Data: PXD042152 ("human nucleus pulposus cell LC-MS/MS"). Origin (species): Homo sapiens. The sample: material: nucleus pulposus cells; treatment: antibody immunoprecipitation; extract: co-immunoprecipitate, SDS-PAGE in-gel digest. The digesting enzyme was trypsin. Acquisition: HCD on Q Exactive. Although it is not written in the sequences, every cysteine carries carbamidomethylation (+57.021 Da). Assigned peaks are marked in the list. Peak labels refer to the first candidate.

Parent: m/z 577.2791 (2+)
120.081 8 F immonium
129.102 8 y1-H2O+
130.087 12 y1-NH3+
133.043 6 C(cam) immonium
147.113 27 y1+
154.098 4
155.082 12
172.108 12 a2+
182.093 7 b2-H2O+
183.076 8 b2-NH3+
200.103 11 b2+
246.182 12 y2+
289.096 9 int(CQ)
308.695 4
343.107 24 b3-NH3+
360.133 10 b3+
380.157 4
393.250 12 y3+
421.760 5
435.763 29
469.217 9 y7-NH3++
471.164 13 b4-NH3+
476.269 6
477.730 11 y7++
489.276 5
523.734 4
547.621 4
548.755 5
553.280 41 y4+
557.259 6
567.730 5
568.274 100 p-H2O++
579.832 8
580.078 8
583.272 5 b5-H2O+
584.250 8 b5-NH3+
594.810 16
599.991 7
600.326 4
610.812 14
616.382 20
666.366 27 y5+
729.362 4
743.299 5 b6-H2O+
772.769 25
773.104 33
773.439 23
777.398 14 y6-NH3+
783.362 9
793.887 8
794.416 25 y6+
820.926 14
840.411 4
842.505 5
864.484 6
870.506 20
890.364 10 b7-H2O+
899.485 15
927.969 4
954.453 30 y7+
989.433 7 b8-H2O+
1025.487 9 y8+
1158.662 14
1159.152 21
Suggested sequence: QACQICFVK - 0.99
Modifications: only the fixed ones
Formula: C49H80N14O14S2
Calculated monoisotopic mass: 1152.5420 Da
Error: +1.4 ppm
Matched intensity: 56%
Cleavages seen: 8 of 8
Organism: Homo sapiens
Measured neutral mass: 1152.544 Da
Order not shown by the fragments: none